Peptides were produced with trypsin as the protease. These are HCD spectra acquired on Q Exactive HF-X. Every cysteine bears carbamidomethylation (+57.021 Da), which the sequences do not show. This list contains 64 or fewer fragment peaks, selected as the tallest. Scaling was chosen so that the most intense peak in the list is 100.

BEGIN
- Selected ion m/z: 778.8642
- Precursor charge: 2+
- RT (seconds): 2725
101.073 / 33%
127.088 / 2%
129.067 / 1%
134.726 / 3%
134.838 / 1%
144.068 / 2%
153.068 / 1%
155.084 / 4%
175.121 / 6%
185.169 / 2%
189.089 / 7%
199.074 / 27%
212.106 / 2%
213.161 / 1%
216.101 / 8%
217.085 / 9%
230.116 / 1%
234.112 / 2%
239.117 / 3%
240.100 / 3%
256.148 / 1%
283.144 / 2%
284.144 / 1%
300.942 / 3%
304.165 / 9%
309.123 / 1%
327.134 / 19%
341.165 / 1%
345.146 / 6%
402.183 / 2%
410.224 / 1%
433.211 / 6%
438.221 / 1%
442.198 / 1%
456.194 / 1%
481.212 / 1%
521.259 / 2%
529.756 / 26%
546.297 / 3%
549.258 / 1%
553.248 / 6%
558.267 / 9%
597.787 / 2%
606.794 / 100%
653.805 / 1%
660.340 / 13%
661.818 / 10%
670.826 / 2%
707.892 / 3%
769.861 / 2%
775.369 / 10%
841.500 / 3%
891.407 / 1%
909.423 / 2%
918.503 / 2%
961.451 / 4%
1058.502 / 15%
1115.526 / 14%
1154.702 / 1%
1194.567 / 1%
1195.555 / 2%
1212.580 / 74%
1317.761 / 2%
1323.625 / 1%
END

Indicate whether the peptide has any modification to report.
None.

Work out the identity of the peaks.
y1 +R 175.121, y2 +E 304.165, y3 +E 433.211, y4 +I 546.297, y5 +N 660.340, y6 +D 775.369, y7 +W 961.451, y8 +P 1058.502, y8++ 529.756, y9 +G 1115.526, y9++ 558.267, y10 +P 1212.580, y10++ 606.794, y11++ +Q 670.826, b2 +DT 217.085, b3 +Q 345.146, b4 +P 442.198, y9-H2O++ 549.258, y10-H2O 1194.567, y10-NH3 1195.555, y10-H2O++ 597.787, y11-NH3 1323.625, y11-H2O++ 661.818, b2-H2O 199.074, b3-H2O 327.134, b5-H2O 481.212, a2 189.089, p-H2O++ 769.861, internal PG-CO 127.088, internal PG 155.084, internal TQ-H2O 212.106, internal TQ 230.116, internal PW-CO 256.148, internal QPG 283.144, internal PW 284.144, internal GPW 341.165, internal PGPW 438.221, internal GPWD 456.194, internal PGPWD 553.248, Q immonium 101.073

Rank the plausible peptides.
{"DTQPGPWDNIEER": 0.99}
Probable co-eluting peptide: THYVTLPSQIIQR, 2+, precursor 778.44. Ions: b2 239.117, b3 402.183, y7 841.500, y10 1154.702, y11 1317.761